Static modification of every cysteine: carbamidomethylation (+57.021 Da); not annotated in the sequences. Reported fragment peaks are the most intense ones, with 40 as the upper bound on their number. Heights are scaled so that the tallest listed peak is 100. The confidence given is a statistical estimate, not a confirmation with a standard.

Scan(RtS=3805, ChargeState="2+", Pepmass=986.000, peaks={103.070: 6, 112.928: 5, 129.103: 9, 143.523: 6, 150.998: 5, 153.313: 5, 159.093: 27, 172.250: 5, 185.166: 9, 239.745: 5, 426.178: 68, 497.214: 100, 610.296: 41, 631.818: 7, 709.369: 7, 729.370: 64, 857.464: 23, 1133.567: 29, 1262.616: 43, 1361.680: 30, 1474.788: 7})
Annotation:
m/z 729.370: y6
m/z 857.464: y7 +K
m/z 1133.567: y9 +FE
m/z 1262.616: y10 +E
m/z 631.818: y10++
m/z 1361.680: y11 +V
m/z 1474.788: y12 +L
m/z 426.178: b3 +(-17.03)-QQW
m/z 497.214: b4 +A
m/z 610.296: b5 +L
m/z 709.369: b6 +V
m/z 159.093: imm(W)
Rank 1: (-17.03)-QQWALVEFEKPVTCPR
Confidence: strong
Modified residues: cyclisation to pyroglutamate on the N-terminus
Formula: C90H135N23O25S
Bond coverage: 7 of 15
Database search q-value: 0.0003
Neutral mass: 1969.985 Da

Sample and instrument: Source species: Homo sapiens. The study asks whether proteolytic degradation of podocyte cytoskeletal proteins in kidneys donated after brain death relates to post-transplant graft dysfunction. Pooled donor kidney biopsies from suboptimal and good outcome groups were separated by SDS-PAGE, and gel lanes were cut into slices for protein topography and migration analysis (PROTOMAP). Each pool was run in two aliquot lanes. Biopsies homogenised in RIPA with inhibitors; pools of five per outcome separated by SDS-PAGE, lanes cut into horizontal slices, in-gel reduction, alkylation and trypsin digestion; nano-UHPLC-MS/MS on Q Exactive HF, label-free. Sample conditions: run type: fraction series; material: kidney cortex biopsy, pooled; fraction: gel slice 10. Peptides were generated by digestion with trypsin. Acquisition was done on Q Exactive HF.